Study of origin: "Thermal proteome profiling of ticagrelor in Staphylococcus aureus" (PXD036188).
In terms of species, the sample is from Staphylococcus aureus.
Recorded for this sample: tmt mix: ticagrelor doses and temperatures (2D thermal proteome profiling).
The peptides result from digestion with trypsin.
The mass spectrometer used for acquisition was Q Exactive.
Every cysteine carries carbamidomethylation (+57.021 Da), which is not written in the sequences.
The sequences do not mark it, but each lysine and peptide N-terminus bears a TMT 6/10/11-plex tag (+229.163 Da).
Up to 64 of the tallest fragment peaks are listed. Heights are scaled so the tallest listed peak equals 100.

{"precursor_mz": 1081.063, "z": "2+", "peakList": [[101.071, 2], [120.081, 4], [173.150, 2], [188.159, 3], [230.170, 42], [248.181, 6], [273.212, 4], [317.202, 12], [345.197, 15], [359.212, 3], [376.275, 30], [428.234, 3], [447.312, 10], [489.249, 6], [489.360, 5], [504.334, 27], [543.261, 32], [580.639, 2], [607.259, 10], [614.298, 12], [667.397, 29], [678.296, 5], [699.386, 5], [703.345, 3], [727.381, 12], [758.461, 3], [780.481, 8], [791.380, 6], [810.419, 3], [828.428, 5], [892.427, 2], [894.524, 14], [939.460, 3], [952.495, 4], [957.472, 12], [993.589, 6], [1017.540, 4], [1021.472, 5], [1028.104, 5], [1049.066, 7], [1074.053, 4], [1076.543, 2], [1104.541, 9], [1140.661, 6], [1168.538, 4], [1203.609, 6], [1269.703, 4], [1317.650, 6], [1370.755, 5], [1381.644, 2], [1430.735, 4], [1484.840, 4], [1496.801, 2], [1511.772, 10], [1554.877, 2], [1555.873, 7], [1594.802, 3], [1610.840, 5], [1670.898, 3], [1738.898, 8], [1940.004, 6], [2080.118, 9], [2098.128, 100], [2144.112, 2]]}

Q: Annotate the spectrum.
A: y1 +K (376.275) | y2 +A (447.312) | y3 +G (504.334) | y4 +Y (667.397) | y5 +I (780.481) | y6 +N (894.524) | y7 +V (993.589) | y8 +F (1140.661) | y9 +E (1269.703) | y10 +T (1370.755) | y12 +AL (1554.877) | b1 +D (345.197) | b3 +M(ox)D (607.259) | b4 +A (678.296) | b5 +L (791.380) | b6 +T (892.427) | b7 +E (1021.472) | b8 +F (1168.538) | b10 +VN (1381.644) | b2-CH4SO (428.234) | b3-CH4SO (543.261) | b4-CH4SO (614.298) | b5-CH4SO (727.381) | b6-CH4SO (828.428) | b7-CH4SO (957.472) | b8-CH4SO (1104.541) | b9-CH4SO (1203.609) | b10-CH4SO (1317.650) | b11-CH4SO (1430.735) | a1 (317.202) | p-CH4SO++ (1049.066) | imm. F (120.081) | cleaved tag (230.170)

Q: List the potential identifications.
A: DM(ox)DALTEFVNIYGAK - secure

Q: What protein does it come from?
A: Aspartate--tRNA ligase (aspS, P67014), residues 340 to 354.

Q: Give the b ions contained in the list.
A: b1, b3, b4, b5, b6, b7, b8 and b10.

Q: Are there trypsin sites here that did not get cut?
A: None.

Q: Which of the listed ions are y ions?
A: y1, y2, y3, y4, y5, y6, y7, y8, y9, y10 and y12.